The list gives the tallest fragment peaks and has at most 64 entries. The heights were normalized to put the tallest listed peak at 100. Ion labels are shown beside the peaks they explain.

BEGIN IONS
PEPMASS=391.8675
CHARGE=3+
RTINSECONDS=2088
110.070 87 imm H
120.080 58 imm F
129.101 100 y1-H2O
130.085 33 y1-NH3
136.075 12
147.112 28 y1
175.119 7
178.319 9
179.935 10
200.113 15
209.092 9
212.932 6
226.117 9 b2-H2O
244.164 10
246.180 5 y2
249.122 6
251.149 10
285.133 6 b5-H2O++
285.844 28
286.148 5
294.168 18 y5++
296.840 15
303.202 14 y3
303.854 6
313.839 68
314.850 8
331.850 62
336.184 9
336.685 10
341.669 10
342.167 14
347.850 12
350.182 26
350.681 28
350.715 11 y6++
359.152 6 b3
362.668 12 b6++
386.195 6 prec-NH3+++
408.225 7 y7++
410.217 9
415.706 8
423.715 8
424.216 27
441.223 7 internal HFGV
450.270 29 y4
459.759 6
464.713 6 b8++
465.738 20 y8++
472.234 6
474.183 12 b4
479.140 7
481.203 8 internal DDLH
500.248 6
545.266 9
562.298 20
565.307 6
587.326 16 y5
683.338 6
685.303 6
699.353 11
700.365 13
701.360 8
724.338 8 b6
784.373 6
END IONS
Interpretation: DKDDLHFGVK - 99%
Modified residues: none | Formula: C52H80N14O17 | Explained intensity: 47% | From protein: Pyruvate kinase (FGENESH: predicted gene_3.225, A0A0K3CAL1) | Protein positions: 208-217

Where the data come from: Organisms in this study: Yarrowia lipolytica and Rhodotorula toruloides. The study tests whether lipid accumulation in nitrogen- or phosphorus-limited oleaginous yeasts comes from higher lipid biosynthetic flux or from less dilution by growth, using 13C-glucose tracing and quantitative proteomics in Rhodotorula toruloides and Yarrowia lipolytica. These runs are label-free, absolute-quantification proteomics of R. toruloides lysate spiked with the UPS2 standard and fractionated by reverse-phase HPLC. Protease for the digest: trypsin. Fragmentation type: HCD.